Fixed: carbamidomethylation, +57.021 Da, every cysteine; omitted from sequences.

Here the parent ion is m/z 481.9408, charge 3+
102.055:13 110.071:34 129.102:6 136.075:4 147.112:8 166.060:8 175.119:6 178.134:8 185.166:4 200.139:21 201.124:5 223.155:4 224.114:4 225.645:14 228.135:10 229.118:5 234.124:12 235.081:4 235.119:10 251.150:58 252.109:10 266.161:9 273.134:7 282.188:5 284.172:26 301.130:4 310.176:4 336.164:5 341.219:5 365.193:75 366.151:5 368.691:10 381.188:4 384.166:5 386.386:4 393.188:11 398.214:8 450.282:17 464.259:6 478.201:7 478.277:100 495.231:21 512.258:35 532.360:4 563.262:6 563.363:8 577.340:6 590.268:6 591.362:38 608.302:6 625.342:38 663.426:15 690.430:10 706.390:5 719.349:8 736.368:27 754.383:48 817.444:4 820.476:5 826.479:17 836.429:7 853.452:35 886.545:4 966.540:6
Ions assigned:
- b4, 478.28
- b3, 365.19
- b2, 251.15
- y6, 754.38
- b5, 591.36
- y5, 625.34
- y7, 853.45
- y4, 512.26
- H immonium, 110.07
- y6-H2O, 736.37
- y2, 284.17
- y4-NH3, 495.23
- internal-NI-CO, 200.14
- a4, 450.28
- E immonium, 102.06
- y6-H2O++, 368.69
- internal-NI, 228.14
- b6, 690.43
- internal-HN, 252.11
- y2-H2O, 266.16
- y1, 147.11
- y3, 398.21
- a5, 563.36
- y7-NH3, 836.43
- y8, 966.54
- y1-H2O, 129.10
- internal-VE, 229.12
- internal-NII, 341.22
- internal-NNH, 366.15
- internal-VE-CO, 201.12
- internal-HN-CO, 224.11
- y3-NH3, 381.19
- a2, 223.16
Best candidate: LHNIIVEINNHK [0.99]
Matched intensity: 77%
Order not fixed by the main ion series: L1-H2

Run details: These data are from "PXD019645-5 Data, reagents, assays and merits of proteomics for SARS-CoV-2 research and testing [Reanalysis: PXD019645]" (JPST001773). For digestion, trypsin was used. Instrument for these spectra: Orbitrap Fusion Lumos.